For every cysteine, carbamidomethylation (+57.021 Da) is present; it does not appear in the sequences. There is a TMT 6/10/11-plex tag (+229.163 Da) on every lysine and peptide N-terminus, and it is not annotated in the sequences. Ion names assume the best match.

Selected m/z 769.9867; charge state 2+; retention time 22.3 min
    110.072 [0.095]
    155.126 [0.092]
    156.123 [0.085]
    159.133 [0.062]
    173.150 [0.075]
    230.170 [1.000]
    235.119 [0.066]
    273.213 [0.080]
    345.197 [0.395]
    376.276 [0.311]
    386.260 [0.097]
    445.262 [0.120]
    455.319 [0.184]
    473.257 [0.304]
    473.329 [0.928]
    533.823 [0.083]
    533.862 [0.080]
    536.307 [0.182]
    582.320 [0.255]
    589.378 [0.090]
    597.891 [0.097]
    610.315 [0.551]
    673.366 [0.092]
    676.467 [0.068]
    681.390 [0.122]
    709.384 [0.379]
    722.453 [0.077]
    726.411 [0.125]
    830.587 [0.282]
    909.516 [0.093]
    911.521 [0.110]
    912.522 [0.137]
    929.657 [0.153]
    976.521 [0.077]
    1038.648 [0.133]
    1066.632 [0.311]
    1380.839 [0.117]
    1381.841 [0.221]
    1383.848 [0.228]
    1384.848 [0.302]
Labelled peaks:
tag ion	230.170
y2	473.329
b3	610.315
b1	345.197
b4	709.384
y1	376.276
b2	473.257
y3	830.587
a3	582.320
y2-H2O	455.319
y4	929.657
a4	681.390
a2	445.262
y6++	597.891
immonium H	110.072
y6-NH3++	589.378
b5++	533.823
y5++	533.862
QHVK internal	722.453
What it could be:
* DQHVKPK (99%)
Mods: only the fixed ones
Molecular formula: C61[13C]12H122N15[15N]3O17
Precursor mass error: +2.6 ppm
Share of listed intensity explained: 67%
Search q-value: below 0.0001
Species: Mus musculus
Measured neutral mass: 1537.959 Da

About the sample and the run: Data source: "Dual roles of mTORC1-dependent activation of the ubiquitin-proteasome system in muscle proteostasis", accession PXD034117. Sample origin: Mus musculus. The proteins underwent trypsin digestion. The instrument used was Q Exactive HF.